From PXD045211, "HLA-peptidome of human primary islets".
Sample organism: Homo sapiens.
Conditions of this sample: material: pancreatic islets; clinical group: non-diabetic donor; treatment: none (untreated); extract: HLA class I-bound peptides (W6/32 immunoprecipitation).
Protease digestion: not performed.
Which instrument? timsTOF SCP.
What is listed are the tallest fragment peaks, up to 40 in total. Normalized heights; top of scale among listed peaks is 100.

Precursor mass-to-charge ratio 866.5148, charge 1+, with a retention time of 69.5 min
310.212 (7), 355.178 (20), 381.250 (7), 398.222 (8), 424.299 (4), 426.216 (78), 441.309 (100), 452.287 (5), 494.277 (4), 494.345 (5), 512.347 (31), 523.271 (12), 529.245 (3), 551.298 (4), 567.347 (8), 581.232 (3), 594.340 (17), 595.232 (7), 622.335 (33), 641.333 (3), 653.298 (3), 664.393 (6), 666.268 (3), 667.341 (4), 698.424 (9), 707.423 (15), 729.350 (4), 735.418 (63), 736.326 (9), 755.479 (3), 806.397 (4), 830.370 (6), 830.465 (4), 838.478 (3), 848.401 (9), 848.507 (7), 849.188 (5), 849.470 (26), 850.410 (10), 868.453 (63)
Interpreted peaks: 441.309 (y4) | 512.347 (y5) | 698.424 (y6) | 355.178 (b3) | 426.216 (b4) | 523.271 (b5) | 622.335 (b6) | 735.418 (b7) | 398.222 (a4) | 594.340 (a6) | 707.423 (a7) | 848.507 (prec-H2O) | 310.212 (internal PVL) | 381.250 (internal APVL) | 551.298 (internal PWAPV) | 664.393 (internal PWAPVL)
Proposed sequence: APWAPVLL
Confidence: firm
Mods: none; Share of listed intensity explained: 68%; Protein's organism: Homo sapiens; Residues the ladder does not order: A1-P2